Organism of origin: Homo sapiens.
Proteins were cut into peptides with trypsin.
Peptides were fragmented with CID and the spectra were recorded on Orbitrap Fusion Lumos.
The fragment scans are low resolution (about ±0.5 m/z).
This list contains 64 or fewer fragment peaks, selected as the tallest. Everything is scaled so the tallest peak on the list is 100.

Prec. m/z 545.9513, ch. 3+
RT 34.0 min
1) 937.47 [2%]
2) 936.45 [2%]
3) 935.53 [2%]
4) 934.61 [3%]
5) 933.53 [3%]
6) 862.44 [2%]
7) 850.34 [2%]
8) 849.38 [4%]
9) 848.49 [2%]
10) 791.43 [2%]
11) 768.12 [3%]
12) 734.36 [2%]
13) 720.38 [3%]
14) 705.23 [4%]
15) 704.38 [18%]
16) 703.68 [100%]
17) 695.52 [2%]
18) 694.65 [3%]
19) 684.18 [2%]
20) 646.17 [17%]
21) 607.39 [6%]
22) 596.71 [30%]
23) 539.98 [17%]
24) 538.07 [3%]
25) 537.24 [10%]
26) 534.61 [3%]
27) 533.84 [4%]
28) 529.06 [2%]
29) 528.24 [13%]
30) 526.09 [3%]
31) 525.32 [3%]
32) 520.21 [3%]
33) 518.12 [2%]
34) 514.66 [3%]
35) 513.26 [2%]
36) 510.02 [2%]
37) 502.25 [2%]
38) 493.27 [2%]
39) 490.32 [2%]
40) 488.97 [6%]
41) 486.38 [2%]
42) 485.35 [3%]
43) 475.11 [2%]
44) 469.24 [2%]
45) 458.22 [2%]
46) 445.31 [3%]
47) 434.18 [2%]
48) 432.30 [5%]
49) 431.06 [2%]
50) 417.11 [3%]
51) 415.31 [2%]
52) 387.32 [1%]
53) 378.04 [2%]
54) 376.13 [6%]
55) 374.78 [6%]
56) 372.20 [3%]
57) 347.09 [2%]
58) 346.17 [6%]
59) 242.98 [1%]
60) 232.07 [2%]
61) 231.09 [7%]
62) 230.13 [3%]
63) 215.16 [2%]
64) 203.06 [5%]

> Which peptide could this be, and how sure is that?
TEDVNTLDSEK(tmt)R (0.99)

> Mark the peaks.
203.06 is a2+ | 231.09 is b2+ | 346.17 is b3+ | 488.97 is y6++ | 596.71 is y8++ | 646.17 is y9++ | 703.68 is y10++ | 768.12 is y11++